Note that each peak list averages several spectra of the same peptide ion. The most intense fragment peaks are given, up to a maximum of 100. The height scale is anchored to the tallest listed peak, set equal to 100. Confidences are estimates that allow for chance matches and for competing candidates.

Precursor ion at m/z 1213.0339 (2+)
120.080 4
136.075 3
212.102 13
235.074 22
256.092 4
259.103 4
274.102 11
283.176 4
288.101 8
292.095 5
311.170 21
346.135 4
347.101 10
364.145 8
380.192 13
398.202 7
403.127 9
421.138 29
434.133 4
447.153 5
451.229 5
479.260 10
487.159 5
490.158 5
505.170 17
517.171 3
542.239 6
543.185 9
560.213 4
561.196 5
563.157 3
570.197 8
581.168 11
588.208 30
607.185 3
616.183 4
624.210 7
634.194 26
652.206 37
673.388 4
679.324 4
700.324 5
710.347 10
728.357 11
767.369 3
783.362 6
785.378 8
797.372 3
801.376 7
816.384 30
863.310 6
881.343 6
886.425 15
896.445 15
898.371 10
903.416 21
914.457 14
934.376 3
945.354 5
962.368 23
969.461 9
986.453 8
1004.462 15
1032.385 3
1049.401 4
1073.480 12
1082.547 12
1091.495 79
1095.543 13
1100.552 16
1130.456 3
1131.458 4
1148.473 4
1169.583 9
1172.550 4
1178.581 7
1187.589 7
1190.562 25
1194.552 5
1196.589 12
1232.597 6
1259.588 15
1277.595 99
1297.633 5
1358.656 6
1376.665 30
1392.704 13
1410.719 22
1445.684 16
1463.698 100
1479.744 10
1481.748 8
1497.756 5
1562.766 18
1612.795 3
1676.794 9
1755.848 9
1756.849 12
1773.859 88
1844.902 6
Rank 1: M[Oxidation]SGEC[Carbamidomethyl]APNVSVSVSTSHTTISGGGS
Estimated probability: 0.99
Competing matches: n/a
Mods: oxidation on M1 and carbamidomethylation on C5
Formula: C95H157N29O41S2
Calculated monoisotopic mass: 2424.0533 Da
Explained intensity: 70%
Organism: Homo sapiens
Order not fixed by the main ion series: M1-S2, T18-I20, S21-S25
What each peak is: 212.102: int. PN, 235.074: b2, 256.092: int. SGE-H2O, 259.103: y4-H2O, 274.102: int. SGE, 292.095: b3, 311.170: int. PNV, 346.135: y5-H2O, 347.101: int. GEC[Carbamidomethyl], 364.145: y5, 398.202: int. PNVS, 403.127: b4-H2O, 421.138: b4, 434.133: int. SGEC[Carbamidomethyl], 517.171: b5-CH4SO, 563.157: b5-H2O, 581.168: b5, 588.208: b6-CH4SO, 624.210: a6, 634.194: b6-H2O, 652.206: b6, 679.324: y8, 816.384: y9, 898.371: b9-CH4SO, 903.416: y10, 934.376: a9, 962.368: b9, 986.453: y11-H2O, 1004.462: y11, 1049.401: b10, 1073.480: y12-H2O, 1091.495: y12, 1130.456: b11-H2O, 1131.458: b11-H2O isotope, 1148.473: b11, 1172.550: y13-H2O, 1190.562: y13, 1259.588: y14-H2O, 1277.595: y14, 1358.656: y15-H2O, 1376.665: y15, 1445.684: y16-H2O, 1463.698: y16, 1562.766: y17, 1676.794: y18, 1755.848: y19-H2O, 1756.849: y19-H2O isotope, 1773.859: y19, 1844.902: y20

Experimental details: The sample was obtained from Homo sapiens. Fragmentation method: HCD.